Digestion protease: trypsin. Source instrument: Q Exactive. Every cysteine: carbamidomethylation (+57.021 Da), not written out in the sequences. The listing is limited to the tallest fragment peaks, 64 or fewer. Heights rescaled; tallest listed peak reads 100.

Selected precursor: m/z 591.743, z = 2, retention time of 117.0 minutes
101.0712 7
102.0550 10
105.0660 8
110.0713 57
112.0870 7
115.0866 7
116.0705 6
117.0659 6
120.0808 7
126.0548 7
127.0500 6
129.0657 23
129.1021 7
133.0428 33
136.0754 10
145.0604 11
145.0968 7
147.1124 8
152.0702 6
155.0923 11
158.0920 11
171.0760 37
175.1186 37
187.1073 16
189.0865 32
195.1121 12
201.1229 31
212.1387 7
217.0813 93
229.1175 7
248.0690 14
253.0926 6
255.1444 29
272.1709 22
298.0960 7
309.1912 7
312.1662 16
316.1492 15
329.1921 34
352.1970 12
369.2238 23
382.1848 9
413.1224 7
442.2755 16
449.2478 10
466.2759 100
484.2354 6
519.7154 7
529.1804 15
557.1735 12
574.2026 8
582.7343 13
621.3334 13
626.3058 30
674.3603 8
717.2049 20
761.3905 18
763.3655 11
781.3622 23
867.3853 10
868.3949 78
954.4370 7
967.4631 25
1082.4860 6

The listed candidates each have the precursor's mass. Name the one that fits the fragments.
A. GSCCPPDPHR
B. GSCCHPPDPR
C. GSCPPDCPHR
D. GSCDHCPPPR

GSCDHCPPPR, labeled D.

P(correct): 99%
Ion assignments: 466.2759 y4, 110.0713 imm H, 175.1186 y1, 133.0428 imm C(cam), 626.3058 y5, 255.1444 y2-NH3, 369.2238 y3, 272.1709 y2, 717.2049 b6, 529.1804 a5, 582.7343 precursor-H2O++, 352.1970 y3-NH3, 557.1735 b5, 763.3655 y6, 158.0920 y1-NH3, 145.0604 b2, 449.2478 y4-NH3, 382.1848 y6++, 112.0870 imm R-NH3, 519.7154 y8++, 413.1224 int. CDH, 127.0500 b2-H2O, 117.0659 a2